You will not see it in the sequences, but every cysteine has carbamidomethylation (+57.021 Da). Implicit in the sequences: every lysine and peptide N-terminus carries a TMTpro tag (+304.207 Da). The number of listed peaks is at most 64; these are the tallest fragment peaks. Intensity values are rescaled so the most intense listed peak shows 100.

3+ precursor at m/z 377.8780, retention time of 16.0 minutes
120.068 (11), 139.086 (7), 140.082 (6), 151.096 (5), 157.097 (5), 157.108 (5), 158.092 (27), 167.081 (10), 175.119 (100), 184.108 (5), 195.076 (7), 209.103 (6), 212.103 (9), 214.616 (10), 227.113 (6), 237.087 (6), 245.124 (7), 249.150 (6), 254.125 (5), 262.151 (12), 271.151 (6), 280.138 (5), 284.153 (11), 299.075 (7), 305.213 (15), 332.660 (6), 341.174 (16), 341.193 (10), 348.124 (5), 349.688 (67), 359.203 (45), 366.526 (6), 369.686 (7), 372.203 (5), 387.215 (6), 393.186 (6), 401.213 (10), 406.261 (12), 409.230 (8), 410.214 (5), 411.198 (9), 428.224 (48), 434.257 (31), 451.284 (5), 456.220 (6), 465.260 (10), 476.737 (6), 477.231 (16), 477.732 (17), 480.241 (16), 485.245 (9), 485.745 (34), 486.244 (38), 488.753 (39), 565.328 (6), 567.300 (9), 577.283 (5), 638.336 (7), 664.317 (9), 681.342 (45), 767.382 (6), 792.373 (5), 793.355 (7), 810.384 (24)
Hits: {"ENRS[Dehydrated]PSR": "highly likely, 90%"}
Calculated monoisotopic mass: 1130.6117 Da
Precursor error: +0.4 ppm
Explained intensity: 56%
Backbone bonds with an ion: 5 of 6
Measured neutral mass: 1130.612 Da
Order not shown by the fragments: N2-R3
Fragment ions: [(139.09, "int. S[Dehydrated]P-CO"), (157.11, "y1-H2O"), (158.09, "y1-NH3"), (167.08, "int. S[Dehydrated]P"), (175.12, "y1"), (214.62, "y4 2+"), (245.12, "y2-NH3"), (262.15, "y2"), (271.15, "int. NR"), (284.15, "y5-NH3 2+"), (305.21, "cleaved tag"), (341.17, "y6-NH3 2+"), (341.19, "y3-H2O"), (349.69, "y6 2+"), (359.20, "y3"), (372.20, "precursor-NH3 3+"), (387.22, "b4 2+"), (406.26, "a1"), (410.21, "y4-H2O"), (411.20, "y4-NH3"), (428.22, "y4"), (434.26, "b1"), (567.30, "y5-NH3"), (681.34, "y6-NH3")]

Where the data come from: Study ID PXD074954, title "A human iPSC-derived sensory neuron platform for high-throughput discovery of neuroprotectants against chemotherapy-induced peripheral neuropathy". Taxon: Homo sapiens. Conditions of this sample: run type: fraction series; extract: Fe-NTA phosphopeptide enrichment; fraction: 7. Protein cleavage by trypsin. MS/MS on Orbitrap Ascend, fragmentation by HCD.